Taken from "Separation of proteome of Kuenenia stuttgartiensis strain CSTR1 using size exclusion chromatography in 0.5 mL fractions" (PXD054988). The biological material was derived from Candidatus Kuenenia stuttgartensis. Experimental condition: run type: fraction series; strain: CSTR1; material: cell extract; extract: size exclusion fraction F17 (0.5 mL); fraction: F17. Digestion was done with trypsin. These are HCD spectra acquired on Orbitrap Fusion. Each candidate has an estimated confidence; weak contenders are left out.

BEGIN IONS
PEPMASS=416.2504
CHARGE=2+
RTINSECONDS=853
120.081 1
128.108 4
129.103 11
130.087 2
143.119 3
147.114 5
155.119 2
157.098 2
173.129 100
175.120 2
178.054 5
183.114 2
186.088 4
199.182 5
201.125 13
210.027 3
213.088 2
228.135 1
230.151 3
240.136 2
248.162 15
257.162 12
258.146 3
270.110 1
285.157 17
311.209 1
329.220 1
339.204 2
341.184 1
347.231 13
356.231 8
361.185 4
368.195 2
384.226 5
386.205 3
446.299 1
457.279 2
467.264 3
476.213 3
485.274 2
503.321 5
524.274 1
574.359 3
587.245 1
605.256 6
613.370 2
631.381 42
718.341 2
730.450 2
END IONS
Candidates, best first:
  TVGAGVVTK - near certain
Modifications: none | Calculated mass: 830.4862 Da | Mass error: +0.1 ppm | Share of listed intensity explained: 77% | Cleavages seen: 8 of 8 | Observed mass: 830.486 Da | Order not fixed by the main ion series: none
Fragment annotation: 147.11 [y1]; 248.16 [y2]; 347.23 [y3]; 446.30 [y4]; 503.32 [y5]; 574.36 [y6]; 631.38 [y7]; 730.45 [y8]; 201.13 [b2]; 258.15 [b3]; 386.21 [b5]; 485.27 [b6]; 129.10 [y1-H2O]; 130.09 [y1-NH3]; 329.22 [y3-H2O]; 613.37 [y7-H2O]; 183.11 [b2-H2O]; 240.14 [b3-H2O]; 368.20 [b5-H2O]; 467.26 [b6-H2O]; 173.13 [a2]; 230.15 [a3]; 457.28 [a6]; 157.10 [int(VG)]; 186.09 [int(GAG)]; 228.14 [int(VGA)]; 285.16 [int(VGAG)]